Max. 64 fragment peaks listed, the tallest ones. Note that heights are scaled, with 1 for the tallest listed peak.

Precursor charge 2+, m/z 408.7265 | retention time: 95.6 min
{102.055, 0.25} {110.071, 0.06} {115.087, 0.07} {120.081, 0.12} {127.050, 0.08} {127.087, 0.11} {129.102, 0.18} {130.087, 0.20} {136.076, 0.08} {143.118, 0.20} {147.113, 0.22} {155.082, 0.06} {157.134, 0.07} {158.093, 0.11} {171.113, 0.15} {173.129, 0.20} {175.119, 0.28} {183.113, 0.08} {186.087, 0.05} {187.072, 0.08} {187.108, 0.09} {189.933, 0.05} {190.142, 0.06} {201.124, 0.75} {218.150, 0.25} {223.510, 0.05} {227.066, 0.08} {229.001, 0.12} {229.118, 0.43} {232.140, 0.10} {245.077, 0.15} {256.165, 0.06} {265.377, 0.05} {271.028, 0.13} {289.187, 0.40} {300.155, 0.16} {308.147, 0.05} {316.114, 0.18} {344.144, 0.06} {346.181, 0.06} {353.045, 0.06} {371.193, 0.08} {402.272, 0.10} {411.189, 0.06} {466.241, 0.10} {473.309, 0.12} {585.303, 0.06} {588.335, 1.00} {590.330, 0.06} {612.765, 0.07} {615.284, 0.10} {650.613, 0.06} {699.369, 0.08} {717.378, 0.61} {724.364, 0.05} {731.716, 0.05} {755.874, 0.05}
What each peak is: [(147.113, "y1"), (218.150, "y2"), (289.187, "y3"), (402.272, "y4"), (473.309, "y5"), (588.335, "y6"), (717.378, "y7"), (229.118, "b2"), (344.144, "b3"), (129.102, "y1-18"), (130.087, "y1-17"), (699.369, "y7-18"), (201.124, "a2"), (187.072, "internal DA"), (227.066, "internal ED-18"), (245.077, "internal ED"), (256.165, "internal AIA"), (300.155, "internal DAI"), (316.114, "internal EDA"), (371.193, "internal DAIA"), (102.055, "E immonium")]
Call: VEDAIAAK
Estimated probability: 0.99
PTMs: none
Formula: C35H61N9O13
Calculated mass: 815.4389 Da
Explained intensity: 63%
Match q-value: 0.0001
Protein's organism: Brugia malayi

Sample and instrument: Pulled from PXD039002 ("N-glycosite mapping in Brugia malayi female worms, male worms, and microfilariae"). The sample comes from Brugia malayi. Sample conditions: material: whole worms; time: adult male; treatment: PNGase F deglycosylation in 18O water; extract: total tryptic peptides (no enrichment). The proteins were cleaved with trypsin. For these measurements the instrument was Q Exactive.